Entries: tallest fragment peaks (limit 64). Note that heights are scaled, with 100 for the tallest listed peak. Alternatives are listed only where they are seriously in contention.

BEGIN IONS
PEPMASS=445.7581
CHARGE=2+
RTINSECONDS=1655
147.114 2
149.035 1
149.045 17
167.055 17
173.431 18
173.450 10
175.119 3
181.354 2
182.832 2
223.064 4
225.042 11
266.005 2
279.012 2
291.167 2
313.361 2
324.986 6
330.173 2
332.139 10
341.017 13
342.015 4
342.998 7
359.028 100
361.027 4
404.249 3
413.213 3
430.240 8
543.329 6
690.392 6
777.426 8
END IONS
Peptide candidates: {"ISFIGPTR": "highly likely, 90%"}
Modifications: none
Backbone bonds with an ion: 5 of 7
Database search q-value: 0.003
Protein match: Heat-inducible transcription repressor HrcA (hrcA, Q182F0)
Location: 312-319
Species: Clostridioides difficile
Labelled peaks:
mz,ion
175.119,y1
430.240,y4
543.329,y5
690.392,y6
777.426,y7
413.213,y4-NH3

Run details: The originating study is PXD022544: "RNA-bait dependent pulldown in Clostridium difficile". The sample was sourced from Clostridioides difficile 630. Conditions of this sample: strain: 630; material: cell lysate; extract: RNA-bait pull-down eluate (streptavidin beads). Proteins were cut into peptides with trypsin. Spectra were recorded on Orbitrap Fusion using HCD fragmentation.